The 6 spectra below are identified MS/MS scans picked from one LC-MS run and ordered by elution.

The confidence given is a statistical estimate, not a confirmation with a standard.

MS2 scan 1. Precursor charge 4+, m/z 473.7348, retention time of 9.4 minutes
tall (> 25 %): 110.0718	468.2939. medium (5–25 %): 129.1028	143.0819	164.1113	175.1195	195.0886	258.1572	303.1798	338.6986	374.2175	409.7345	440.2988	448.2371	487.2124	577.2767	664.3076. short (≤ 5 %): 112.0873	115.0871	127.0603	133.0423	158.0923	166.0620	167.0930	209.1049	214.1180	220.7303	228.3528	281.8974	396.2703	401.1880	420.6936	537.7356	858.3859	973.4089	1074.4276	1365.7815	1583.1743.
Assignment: RTPIHAAATN[+0.9840]GHSEC[+57.0215]LR (prob. 99%)
Mass error: -0.9 ppm
Protein match: Serine/threonine-protein phosphatase 6 regulatory ankyrin repeat subunit A (ANKRD28, O15084)
Residues: 618-634
Assigned peaks: imm(H) 110.0718 | imm(R-NH3) 112.0873 | AA-CO internal 115.0871 | imm(C(cam)) 133.0423 | AA internal 143.0819 | y1-NH3 158.0923 | GH-CO internal 167.0930 | y1 175.1195 | GH internal 195.0886 | HA internal 209.1049 | AAA internal 214.1180 | b2 258.1572 | b5++ 303.1798 | b6++ 338.6986 | b7++ 374.2175 | y6++ 401.1880 | b8++ 409.7345 | y7-H2O++ 420.6936 | a4 440.2988 | y3 448.2371 | b4 468.2939 | y8++ 487.2124 | y9++ 537.7356 | y4 577.2767 | y5 664.3076 | y7 858.3859 | y8 973.4089

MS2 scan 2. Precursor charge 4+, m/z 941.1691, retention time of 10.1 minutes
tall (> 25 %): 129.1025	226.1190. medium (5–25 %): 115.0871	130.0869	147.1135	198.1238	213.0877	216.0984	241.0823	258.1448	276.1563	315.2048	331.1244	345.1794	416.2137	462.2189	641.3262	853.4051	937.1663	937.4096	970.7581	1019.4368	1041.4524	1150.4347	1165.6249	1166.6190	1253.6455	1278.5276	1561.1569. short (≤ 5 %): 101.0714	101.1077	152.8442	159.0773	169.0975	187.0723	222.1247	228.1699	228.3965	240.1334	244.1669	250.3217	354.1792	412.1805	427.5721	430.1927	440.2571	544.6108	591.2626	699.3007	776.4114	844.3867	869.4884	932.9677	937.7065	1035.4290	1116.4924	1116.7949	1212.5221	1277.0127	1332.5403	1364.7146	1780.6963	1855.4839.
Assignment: KTDAPQPDVKEEEEEKEEEKDKGDEEEEGEEK (prob. 90%)
Mass error: +0.7 ppm
Protein match: Calnexin (CANX, P27824)
Residues: 516-547
Assigned peaks: imm(Q) 101.0714 | a1 101.1077 | y1-H2O 129.1025 | y1-NH3 130.0869 | y1 147.1135 | y2-H2O 258.1448 | y2 276.1563 | b3 345.1794 | DAPQ internal 412.1805 | b4 416.2137 | KGDE internal 430.1927 | y4 462.2189 | y5 591.2626 | b6 641.3262 | b8 853.4051 | y23+++ 937.4096 | y10 1150.4347 | y20++ 1212.5221 | y21++ 1277.0127 | y11 1278.5276 | y22-H2O++ 1332.5403 | y26++ 1561.1569

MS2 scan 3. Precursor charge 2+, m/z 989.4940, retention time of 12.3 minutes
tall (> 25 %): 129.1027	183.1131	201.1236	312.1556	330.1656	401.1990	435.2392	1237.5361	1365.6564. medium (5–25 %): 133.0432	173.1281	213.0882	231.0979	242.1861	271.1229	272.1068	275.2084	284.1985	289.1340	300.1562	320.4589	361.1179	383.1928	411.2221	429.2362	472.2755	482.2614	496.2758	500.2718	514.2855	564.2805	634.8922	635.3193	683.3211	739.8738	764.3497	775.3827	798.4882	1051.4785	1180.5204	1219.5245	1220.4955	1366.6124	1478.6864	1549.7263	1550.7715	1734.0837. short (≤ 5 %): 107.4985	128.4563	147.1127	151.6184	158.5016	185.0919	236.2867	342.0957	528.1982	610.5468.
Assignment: VTEVALKGEGTEEAEC[+57.0215]KK (prob. 99%)
Mass error: +0.5 ppm
Protein match: A-kinase anchor protein 12 (AKAP12, Q02952)
Residues: 1299-1316
Assigned peaks: y1-H2O 129.1027 | imm(C(cam)) 133.0432 | y1 147.1127 | a2 173.1281 | b2-H2O 183.1131 | b2 201.1236 | TE-H2O internal 213.0882 | TE internal 231.0979 | LK internal 242.1861 | y2 275.2084 | VAL internal 284.1985 | C[+57.0215]K internal 289.1340 | EVA internal 300.1562 | b3-H2O 312.1556 | b3 330.1656 | AEC[+57.0215] internal 361.1179 | b4-H2O 411.2221 | b4 429.2362 | y3 435.2392 | a5 472.2755 | b5-H2O 482.2614 | b5 500.2718 | y4 564.2805 | y5 635.3193 | y12++ 683.3211 | y13++ 739.8738 | y6 764.3497 | y14++ 775.3827 | y9 1051.4785 | y10 1180.5204 | y11-H2O 1219.5245 | y11-NH3 1220.4955 | y11 1237.5361 | y12 1365.6564

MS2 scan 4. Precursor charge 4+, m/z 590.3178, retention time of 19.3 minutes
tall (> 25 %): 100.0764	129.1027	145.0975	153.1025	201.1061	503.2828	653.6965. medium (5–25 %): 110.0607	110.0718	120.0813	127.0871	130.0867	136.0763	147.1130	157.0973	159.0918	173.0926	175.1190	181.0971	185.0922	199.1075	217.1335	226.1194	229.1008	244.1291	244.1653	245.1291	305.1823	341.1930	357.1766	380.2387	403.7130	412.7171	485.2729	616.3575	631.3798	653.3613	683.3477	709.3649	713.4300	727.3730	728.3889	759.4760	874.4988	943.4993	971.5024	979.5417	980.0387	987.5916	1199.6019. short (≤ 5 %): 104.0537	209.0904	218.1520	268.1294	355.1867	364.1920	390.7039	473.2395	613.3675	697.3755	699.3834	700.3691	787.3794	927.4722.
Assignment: ATPMPSRPSTTPFIDKKPTSAK (prob. 99%)
Mass error: +0.3 ppm
Protein match: Microtubule-associated protein 4 (MAP4, P27816)
Residues: 891-912
Assigned peaks: imm(M) 104.0537 | imm(F) 120.0813 | y1-H2O 129.1027 | y1-NH3 130.0867 | a2 145.0975 | y1 147.1130 | b2 173.0926 | y2 218.1520 | y3 305.1823 | PSR internal 341.1930 | PTSA internal 357.1766 | y7++ 380.2387 | PFID internal 473.2395 | y5-H2O 485.2729 | y5 503.2828 | y6-H2O 613.3675 | y11++ 616.3575 | y6 631.3798 | y18+++ 653.3613 | y18+++ M+1 653.6965 | y7 759.4760 | y8 874.4988 | y18++ 979.5417 | y18++ M+1 980.0387 | y9 987.5916

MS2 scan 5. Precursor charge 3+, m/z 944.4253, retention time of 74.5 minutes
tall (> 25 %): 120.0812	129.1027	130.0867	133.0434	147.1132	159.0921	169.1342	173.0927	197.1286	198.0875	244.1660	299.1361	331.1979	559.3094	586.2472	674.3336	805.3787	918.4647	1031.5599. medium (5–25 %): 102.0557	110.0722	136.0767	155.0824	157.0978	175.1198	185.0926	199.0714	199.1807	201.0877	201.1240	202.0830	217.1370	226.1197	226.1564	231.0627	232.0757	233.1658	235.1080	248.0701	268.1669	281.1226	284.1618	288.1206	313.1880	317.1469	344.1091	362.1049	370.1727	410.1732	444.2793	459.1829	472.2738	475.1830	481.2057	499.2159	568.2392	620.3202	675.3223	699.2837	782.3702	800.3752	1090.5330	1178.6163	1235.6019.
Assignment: GSATAESPVAC[+57.0215]SNSC[+57.0215]SSFILMDDLSPK (prob. 90%)
Mass error: +2.9 ppm
Protein match: PABIR family member 2 (PABIR2, Q7Z309)
Residues: 221-247
Assigned peaks: imm(E) 102.0557 | imm(F) 120.0812 | y1-H2O 129.1027 | y1-NH3 130.0867 | imm(C(cam)) 133.0434 | y1 147.1132 | AT-H2O internal 155.0824 | y3-H2O++ 157.0978 | PV-CO internal 169.1342 | AT internal 173.0927 | SP internal 185.0926 | PV internal 197.1286 | b3-H2O 198.0875 | AE internal 201.0877 | LS internal 201.1240 | SN internal 202.0830 | y2-H2O 226.1564 | DD internal 231.0627 | AC[+57.0215] internal 232.0757 | SF internal 235.1080 | y2 244.1660 | C[+57.0215]S internal 248.0701 | PVA internal 268.1669 | SPV internal 284.1618 | AES internal 288.1206 | b4-H2O 299.1361 | y3-H2O 313.1880 | b4 317.1469 | y3 331.1979 | MDD internal 362.1049 | b5-H2O 370.1727 | y4 444.2793 | LMDD internal 475.1830 | b6-H2O 499.2159 | y5 559.3094 | b7-H2O 586.2472 | y6 674.3336 | b9-H2O 782.3702 | b9 800.3752 | y7 805.3787 | y8 918.4647 | y10 1178.6163

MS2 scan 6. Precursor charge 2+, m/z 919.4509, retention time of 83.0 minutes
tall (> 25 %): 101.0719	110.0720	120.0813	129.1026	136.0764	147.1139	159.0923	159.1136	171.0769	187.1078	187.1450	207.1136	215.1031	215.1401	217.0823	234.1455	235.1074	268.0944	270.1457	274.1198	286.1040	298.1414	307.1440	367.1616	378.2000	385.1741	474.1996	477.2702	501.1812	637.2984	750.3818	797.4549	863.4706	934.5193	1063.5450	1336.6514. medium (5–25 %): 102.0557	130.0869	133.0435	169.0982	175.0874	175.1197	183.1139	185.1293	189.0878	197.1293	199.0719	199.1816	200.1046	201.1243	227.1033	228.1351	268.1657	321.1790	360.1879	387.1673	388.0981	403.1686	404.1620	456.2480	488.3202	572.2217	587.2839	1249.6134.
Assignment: VDTSVSWEALIC[+57.0215]VGSSK (prob. 99%)
Mass error: -3.0 ppm
Protein match: A-kinase anchor protein 12 (AKAP12, Q02952)
Residues: 673-689
Assigned peaks: imm(E) 102.0557 | y1-H2O 129.1026 | y1-NH3 130.0869 | imm(C(cam)) 133.0435 | y1 147.1139 | imm(W) 159.0923 | TS-H2O internal 171.0769 | AL internal 185.1293 | a2 187.1078 | TS internal 189.0878 | DT-H2O internal 199.0719 | b2 215.1031 | DT internal 217.0823 | y2 234.1455 | SW internal 274.1198 | b3-H2O 298.1414 | y3 321.1790 | y4-H2O 360.1879 | y4 378.2000 | b4-H2O 385.1741 | WEA internal 387.1673 | C[+57.0215]VGS internal 404.1620 | SWEA internal 474.1996 | y5 477.2702 | y6 637.2984 | y7 750.3818 | y8 863.4706 | y9 934.5193 | y10 1063.5450 | y11 1249.6134 | y12 1336.6514

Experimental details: Sample source (organism): Homo sapiens. Cytoplasmic protein fraction of HCT116 cells; shotgun proteomics (LC-MS/MS) on a Q Exactive. The sample: strain: HCT116; material: cultured cells; extract: cytoplasmic fraction; treatment: untreated; method: shotgun LC-MS/MS, Q Exactive. Proteins were proteolysed with trypsin. The fragmentation method was HCD.